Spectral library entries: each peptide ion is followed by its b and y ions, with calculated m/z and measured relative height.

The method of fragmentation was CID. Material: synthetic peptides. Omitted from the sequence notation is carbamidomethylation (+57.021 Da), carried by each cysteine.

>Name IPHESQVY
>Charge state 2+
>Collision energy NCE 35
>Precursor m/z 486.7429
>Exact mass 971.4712
m/e  abundance  ion
182.081  49  y1
211.144  1  b2
239.126  1  b4(2+)
281.150  11  y2
346.672  2  b6(2+)
348.203  2  b3
381.674  1  y6(2+)
396.206  20  b7(2+)
409.208  1  y3
430.201  1  y7(2+)
477.246  10  b4
496.240  1  y4
564.278  2  b5
625.283  1  y5
692.336  15  b6
762.342  1  y6
791.405  100  b7
859.394  1  y7

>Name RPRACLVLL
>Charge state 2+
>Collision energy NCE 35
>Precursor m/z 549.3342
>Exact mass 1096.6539
m/e  abundance  ion
241.153  1  b4(2+)
245.186  7  y2
254.161  5  b2
321.169  3  b5(2+)
344.254  1  y3
377.711  5  b6(2+)
410.262  3  b3
427.245  68  b7(2+)
457.338  1  y4
471.284  1  y8(2+)
481.299  2  b4
483.787  100  b8(2+)
617.369  2  y5
641.330  1  b5
688.406  1  y6
754.414  2  b6
844.507  5  y7
853.482  8  b7
941.560  6  y8
966.567  2  b8

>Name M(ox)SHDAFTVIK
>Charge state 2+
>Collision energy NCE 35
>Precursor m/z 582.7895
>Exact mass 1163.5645
m/e  abundance  ion
235.075  3  b2
260.197  7  y2
304.194  1  y5(2+)
353.137  1  b6(2+)
359.265  3  y3
372.134  3  b3
397.226  1  y7(2+)
403.661  1  b7(2+)
453.195  2  b8(2+)
460.313  5  y4
465.756  100  y8(2+)
487.161  5  b4
509.272  4  y9(2+)
509.737  2  b9(2+)
558.198  5  b5
607.381  6  y5
678.419  13  y6
705.266  5  b6
793.445  25  y7
806.314  5  b7
905.382  19  b8
930.504  14  y8
1017.536  3  y9
1018.466  17  b9

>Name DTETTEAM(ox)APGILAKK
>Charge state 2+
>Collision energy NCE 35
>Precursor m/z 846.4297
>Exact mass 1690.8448
m/e  abundance  ion
275.208  3  y2
346.124  12  b3
346.245  12  y3
399.266  8  y8(2+)
447.172  8  b4
459.329  15  y4
508.302  4  y10(2+)
548.220  6  b5
572.413  13  y5
623.347  24  y12(2+)
629.434  20  y6
673.871  65  y13(2+)
677.262  11  b6
726.487  100  y7
738.392  32  y14(2+)
748.300  23  b7
773.377  14  b15(2+)
788.916  82  y15(2+)
797.524  54  y8
895.335  10  b8
944.560  38  y9
966.372  28  b9
1015.597  49  y10
1063.425  6  b10
1120.446  28  b11
1144.639  50  y11
1233.530  7  b12
1245.687  25  y12
1346.614  13  b13
1346.735  13  y13
1417.651  22  b14
1475.777  1  y14
1545.746  7  b15

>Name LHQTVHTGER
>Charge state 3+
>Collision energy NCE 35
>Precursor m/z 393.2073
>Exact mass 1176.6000
m/e  abundance  ion
126.079  1  b2(2+)
175.119  13  y1
181.095  1  y3(2+)
190.108  2  b3(2+)
231.619  1  y4(2+)
240.632  1  b4(2+)
251.150  100  b2
300.148  34  y5(2+)
304.162  2  y2
349.683  89  y6(2+)
358.696  29  b6(2+)
361.183  24  y3
379.209  22  b3
400.206  9  y7(2+)
409.219  5  b7(2+)
437.730  7  b8(2+)
462.231  53  y4
464.236  88  y8(2+)
480.257  4  b4
502.251  21  b9(2+)
532.765  44  y9(2+)
579.325  10  b5
599.290  10  y5
698.358  2  y6
799.406  1  y7

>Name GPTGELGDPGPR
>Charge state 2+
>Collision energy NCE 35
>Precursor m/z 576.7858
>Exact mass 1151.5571
m/e  abundance  ion
175.119  1  y1
256.129  2  b3
272.172  1  y2
299.651  1  y6(2+)
313.151  1  b4
329.193  1  y3
356.193  1  y7(2+)
420.714  1  y8(2+)
426.246  100  y4
442.193  6  b5
449.225  1  y9(2+)
499.749  7  y10(2+)
541.273  7  y5
548.275  3  y11(2+)
555.277  17  b6
598.294  17  y6
612.299  3  b7
711.378  17  y7
727.326  75  b8
824.378  1  b9
840.421  3  y8
881.400  1  b10
897.442  7  y9
978.453  1  b11
998.490  4  y10

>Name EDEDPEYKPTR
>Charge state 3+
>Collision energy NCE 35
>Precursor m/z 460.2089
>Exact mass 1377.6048
m/e  abundance  ion
175.119  1  y1
187.113  1  y3(2+)
245.077  5  b2
251.161  2  y4(2+)
276.167  1  y2
332.692  3  y5(2+)
373.219  8  y3
374.119  2  b3
397.214  3  y6(2+)
445.740  100  y7(2+)
489.146  1  b4
501.314  1  y4
503.254  53  y8(2+)
503.704  53  b8(2+)
552.230  1  b9(2+)
567.775  15  y9(2+)
625.288  1  y10(2+)
664.378  1  y5
715.242  1  b6
878.305  1  b7

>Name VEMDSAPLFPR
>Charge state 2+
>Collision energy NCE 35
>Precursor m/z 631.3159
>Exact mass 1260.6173
m/e  abundance  ion
175.119  1  y1
229.118  36  b2
272.172  53  y2
315.192  3  y5(2+)
360.159  10  b3
394.227  1  y7(2+)
419.240  24  y3
451.740  1  y8(2+)
475.186  25  b4
517.260  38  y9(2+)
532.324  6  y4
562.218  14  b5
581.782  9  y10(2+)
629.377  2  y5
700.414  38  y6
730.308  2  b7
787.446  35  y7
843.392  15  b8
902.473  43  y8
990.460  45  b9
1033.514  100  y9
1087.513  2  b10
1162.556  1  y10

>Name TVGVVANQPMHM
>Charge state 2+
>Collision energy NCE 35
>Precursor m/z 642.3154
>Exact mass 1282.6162
m/e  abundance  ion
201.123  6  b2
258.145  9  b3
287.117  6  y2
357.213  21  b4
379.160  1  y6(2+)
418.158  2  y3
456.282  17  b5
464.212  7  y8(2+)
513.747  2  y9(2+)
515.211  100  y4
527.319  7  b6
542.257  28  y10(2+)
567.790  14  b11(2+)
591.792  2  y11(2+)
643.269  1  y5
757.312  38  y6
769.420  43  b8
828.349  65  y7
866.473  1  b9
927.418  87  y8
997.514  3  b10
1026.486  3  y9
1083.507  38  y10
1134.572  1  b11
1182.576  1  y11

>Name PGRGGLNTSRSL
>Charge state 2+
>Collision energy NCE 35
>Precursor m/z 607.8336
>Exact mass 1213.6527
m/e  abundance  ion
219.134  4  y2
311.183  20  b3
326.680  2  b7(2+)
339.182  1  y6(2+)
368.204  7  b4
375.235  2  y3
377.204  1  b8(2+)
395.725  1  y7(2+)
420.720  2  b9(2+)
424.235  2  y8(2+)
425.226  3  b5
462.267  10  y4
498.770  100  b10(2+)
530.797  15  y10(2+)
538.310  9  b6
542.286  99  b11(2+)
559.307  15  y11(2+)
563.315  19  y5
652.353  13  b7
677.358  12  y6
753.400  7  b8
790.442  4  y7
840.432  6  b9
847.463  7  y8
904.485  59  y9
996.533  1  b10
1083.565  1  b11

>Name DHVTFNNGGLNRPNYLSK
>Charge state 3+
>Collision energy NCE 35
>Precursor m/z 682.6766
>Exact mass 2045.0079
m/e  abundance  ion
227.108  1  b4(2+)
234.145  1  y2
253.093  13  b2
347.229  1  y3
352.162  9  b3
361.198  1  y6(2+)
414.685  1  b7(2+)
439.248  1  y7(2+)
443.196  1  b8(2+)
453.209  2  b4
471.707  1  b9(2+)
496.270  1  y8(2+)
510.292  1  y4
528.249  1  b10(2+)
552.812  1  y9(2+)
581.322  1  y10(2+)
585.270  1  b11(2+)
600.278  1  b5
609.833  2  y11(2+)
624.335  1  y5
663.321  1  b12(2+)
666.855  3  y12(2+)
714.321  1  b6
721.388  2  y6
723.876  10  y13(2+)
768.869  1  b14(2+)
797.410  18  y14(2+)
828.363  1  b7
847.934  100  y15(2+)
850.400  5  b15(2+)
877.489  1  y7
885.385  1  b8
897.468  81  y16(2+)
906.942  5  b16(2+)
942.406  3  b9
950.458  4  b17(2+)
991.532  1  y8
1055.490  1  b10
1104.616  1  y9
1161.637  1  y10
1169.533  1  b11
1218.659  1  y11
1325.635  1  b12
1332.702  1  y12
1446.745  1  y13

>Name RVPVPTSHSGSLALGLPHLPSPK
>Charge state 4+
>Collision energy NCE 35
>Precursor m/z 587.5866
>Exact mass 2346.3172
m/e  abundance  ion
166.102  1  y3(2+)
177.118  1  b3(2+)
244.166  6  y2
256.177  2  b2
259.154  1  y7(3+)
271.171  2  y5(2+)
275.179  1  b5(2+)
292.168  3  b8(3+)
296.848  1  y8(3+)
321.179  1  b9(3+)
331.198  2  y3
340.186  7  b10(3+)
353.230  2  b3
353.550  2  y10(3+)
369.196  3  b11(3+)
369.219  3  b7(2+)
377.229  2  y11(3+)
388.227  59  y7(2+)
428.250  11  y4
437.748  4  b8(2+)
443.934  4  y13(3+)
444.769  5  y8(2+)
452.298  14  b4
468.265  7  b14(3+)
473.279  23  y9(2+)
481.264  18  b9(2+)
487.272  13  b15(3+)
537.639  17  y16(3+)
541.334  18  y5
549.351  59  b5
553.291  15  b11(2+)
557.318  10  b17(3+)
565.340  17  y11(2+)
566.649  23  y17(3+)
600.332  11  y18(3+)
603.004  5  b18(3+)
609.833  9  b12(2+)
632.683  19  y19(3+)
645.352  42  b13(2+)
650.398  10  b6
665.398  5  y13(2+)
665.706  4  y20(3+)
673.050  6  b20(3+)
678.393  13  y6
693.909  12  y14(2+)
701.894  25  b14(2+)
730.404  100  b15(2+)
734.411  7  b22(3+)
737.425  34  y15(2+)
737.430  34  b7
775.446  90  y7
786.946  48  b16(2+)
805.954  4  y16(2+)
835.473  6  b17(2+)
849.470  5  y17(2+)
874.489  3  b8
888.530  1  y8
945.552  10  y9
948.521  3  y19(2+)
960.544  3  b19(2+)
961.521  4  b9
1018.543  1  b10
1046.581  2  y21(2+)
1052.587  1  b21(2+)
1058.636  2  y10
1105.575  1  b11
1129.673  1  y11
1218.659  1  b12
1329.789  1  y13
1386.810  1  y14

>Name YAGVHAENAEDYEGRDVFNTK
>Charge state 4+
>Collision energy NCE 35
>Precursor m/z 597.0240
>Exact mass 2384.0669
m/e  abundance  ion
235.108  18  b2
248.160  1  y2
255.140  1  y4(2+)
264.632  1  b5(2+)
292.129  2  b3
300.150  1  b6(2+)
355.849  7  y9(3+)
362.187  2  y6(2+)
362.203  2  y3
364.672  8  b7(2+)
391.198  1  b4
410.203  3  y10(3+)
421.693  7  b8(2+)
440.238  2  y7(2+)
448.546  11  y11(3+)
457.212  7  b9(2+)
468.749  25  y8(2+)
491.560  4  y12(3+)
509.272  5  y4
515.239  9  y13(3+)
521.733  16  b10(2+)
528.257  7  b5
533.270  13  y9(2+)
553.253  6  y14(3+)
579.247  28  b11(2+)
608.340  5  y5
614.801  52  y10(2+)
619.947  4  y16(3+)
626.275  1  b17(3+)
660.778  4  b12(2+)
665.633  35  y17(3+)
672.315  100  y11(2+)
675.298  4  b18(3+)
723.367  4  y6
725.299  5  b13(2+)
728.336  14  b7
736.836  76  y12(2+)
746.994  2  b20(3+)
753.810  3  b14(2+)
772.355  23  y13(2+)
829.376  23  y14(2+)
831.861  3  b15(2+)
842.379  6  b8
879.468  2  y7
889.374  2  b16(2+)
893.898  10  y15(2+)
913.416  9  b9
929.416  18  y16(2+)
936.490  1  y8
997.946  1  y17(2+)
1012.443  2  b18(2+)
1042.459  2  b10
1047.480  1  y18(2+)
1065.532  1  y9
1069.464  1  b19(2+)
1075.990  1  y19(2+)
1111.509  1  y20(2+)
1157.486  1  b11
1228.596  1  y10
1320.549  1  b12

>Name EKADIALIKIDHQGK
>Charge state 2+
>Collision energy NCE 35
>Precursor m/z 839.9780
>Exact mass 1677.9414
m/e  abundance  ion
258.145  6  b2
329.182  1  b3
332.193  7  y3
371.211  8  b7(2+)
413.233  9  y7(2+)
444.209  10  b4
469.252  36  y4
526.317  17  y9(2+)
557.293  7  b5
561.835  2  y10(2+)
584.279  38  y5
618.377  8  y11(2+)
628.330  4  b6
674.385  16  b12(2+)
697.363  38  y6
711.409  80  y13(2+)
738.414  26  b13(2+)
741.414  24  b7
775.457  100  y14(2+)
825.458  72  y7
854.498  25  b8
938.542  54  y8
982.593  10  b9
1051.626  23  y9
1095.677  9  b10
1122.663  35  y10
1210.704  66  b11
1235.747  32  y11
1347.763  15  b12
1350.774  3  y12
1421.811  2  y13
1475.822  4  b13
1532.843  14  b14